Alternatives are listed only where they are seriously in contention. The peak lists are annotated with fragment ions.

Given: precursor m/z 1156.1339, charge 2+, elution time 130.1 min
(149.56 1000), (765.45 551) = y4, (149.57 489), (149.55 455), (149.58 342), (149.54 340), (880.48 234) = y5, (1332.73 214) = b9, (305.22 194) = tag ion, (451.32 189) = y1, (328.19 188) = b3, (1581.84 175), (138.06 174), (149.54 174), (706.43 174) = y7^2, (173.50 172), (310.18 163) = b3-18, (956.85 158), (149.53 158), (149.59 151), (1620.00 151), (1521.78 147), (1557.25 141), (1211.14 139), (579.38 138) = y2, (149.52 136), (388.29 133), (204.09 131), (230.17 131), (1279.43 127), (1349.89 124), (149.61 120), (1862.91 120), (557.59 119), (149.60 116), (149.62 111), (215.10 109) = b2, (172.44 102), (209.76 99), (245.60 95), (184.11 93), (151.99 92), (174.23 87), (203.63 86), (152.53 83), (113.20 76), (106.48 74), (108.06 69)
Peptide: (ac)-ATLQESEVK(tmtpro)VDGEQK(tmtpro) (prob. 0.99)
Modified residues: acetylation on the N-terminus, a TMTpro tag on K9 and a TMTpro tag on K15
Formula: C87[13C]14H169N21[15N]4O35
Precursor mass error: -1.4 ppm
Explained intensity: 24%
Cleavages seen: 8 of 14
Taxon: Mus musculus
Measured neutral mass: 2310.253 Da

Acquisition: The material is from Mus musculus. Digestion enzyme: trypsin. Tandem mass spectra were obtained on Orbitrap Fusion by means of HCD fragmentation.